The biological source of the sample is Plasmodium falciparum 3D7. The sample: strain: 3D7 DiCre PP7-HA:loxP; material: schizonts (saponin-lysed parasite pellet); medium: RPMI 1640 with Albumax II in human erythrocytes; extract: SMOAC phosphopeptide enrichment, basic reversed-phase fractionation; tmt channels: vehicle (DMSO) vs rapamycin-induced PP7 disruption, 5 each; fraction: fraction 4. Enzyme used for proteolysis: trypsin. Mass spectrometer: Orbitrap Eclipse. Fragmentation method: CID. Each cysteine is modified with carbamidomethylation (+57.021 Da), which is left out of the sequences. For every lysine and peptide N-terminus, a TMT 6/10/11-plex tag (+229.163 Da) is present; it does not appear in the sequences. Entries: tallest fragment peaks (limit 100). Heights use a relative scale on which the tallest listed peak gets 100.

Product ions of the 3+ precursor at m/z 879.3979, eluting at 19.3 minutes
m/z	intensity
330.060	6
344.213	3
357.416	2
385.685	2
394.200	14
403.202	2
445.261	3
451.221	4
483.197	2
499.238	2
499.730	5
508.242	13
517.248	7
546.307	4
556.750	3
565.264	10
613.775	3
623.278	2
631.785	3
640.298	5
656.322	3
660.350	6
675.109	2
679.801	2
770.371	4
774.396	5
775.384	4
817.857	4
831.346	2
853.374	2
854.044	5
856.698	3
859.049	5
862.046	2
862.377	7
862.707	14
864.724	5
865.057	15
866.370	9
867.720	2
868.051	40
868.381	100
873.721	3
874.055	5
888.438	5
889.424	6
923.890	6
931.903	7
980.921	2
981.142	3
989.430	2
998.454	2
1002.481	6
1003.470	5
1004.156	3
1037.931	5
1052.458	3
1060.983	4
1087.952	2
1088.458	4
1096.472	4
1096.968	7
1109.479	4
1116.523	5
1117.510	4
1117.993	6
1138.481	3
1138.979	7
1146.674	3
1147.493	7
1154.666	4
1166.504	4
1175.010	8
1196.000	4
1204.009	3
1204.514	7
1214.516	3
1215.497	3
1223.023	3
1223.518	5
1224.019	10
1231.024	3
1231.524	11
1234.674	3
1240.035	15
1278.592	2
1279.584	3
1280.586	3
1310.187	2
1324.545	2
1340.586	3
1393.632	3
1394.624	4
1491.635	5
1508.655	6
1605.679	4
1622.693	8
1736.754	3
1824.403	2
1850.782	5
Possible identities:
1. NTTNNNNNYNNNNNNRNNNR, 99%
Formula: C97[13C]4H159N42[15N]O41; Calculated mass: 2635.1783 Da; Intensity explained: 33%; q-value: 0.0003; Protein match: Ubiquitin carboxyl-terminal hydrolase, putative (PF3D7_0726500, Q8IBJ1); Residues: 512-531; Taxon: Plasmodium falciparum; Measured neutral mass: 2635.172 Da; Order not fixed by the main ion series: N15-R16, N18-R20
Interpreted peaks: 344.213 -> b1, 385.685 -> y6-NH3^2, 394.200 -> y6^2, 403.202 -> y3, 445.261 -> b2, 451.221 -> y7^2, 499.238 -> y4-H2O, 499.730 -> y8-NH3^2, 508.242 -> y8^2, 517.248 -> y4, 546.307 -> b3, 556.750 -> y9-NH3^2, 565.264 -> y9^2, 613.775 -> y10-NH3^2, 656.322 -> y5-NH3, 660.350 -> b4, 770.371 -> y6-NH3, 774.396 -> b5, 817.857 -> y13^2, 866.370 -> y14-NH3^2, 873.721 -> parent-NH3^3, 874.055 -> parent-NH3^3 iso1, 888.438 -> b6, 931.903 -> y15^2, 998.454 -> y8-NH3, 1002.481 -> b7, 1087.952 -> y18-NH3^2, 1088.458 -> y18-NH3^2 iso1, 1096.472 -> y18^2, 1096.968 -> y18^2 iso1, 1116.523 -> b8, 1138.481 -> y19-NH3^2, 1138.979 -> y19-NH3^2 iso1, 1223.023 -> b19-NH3^2, 1223.518 -> b19-NH3^2 iso1, 1224.019 -> b19-NH3^2 iso2, 1279.584 -> b9, 1280.586 -> b9 iso1, 1340.586 -> y11-NH3, 1393.632 -> b10, 1394.624 -> b10 iso1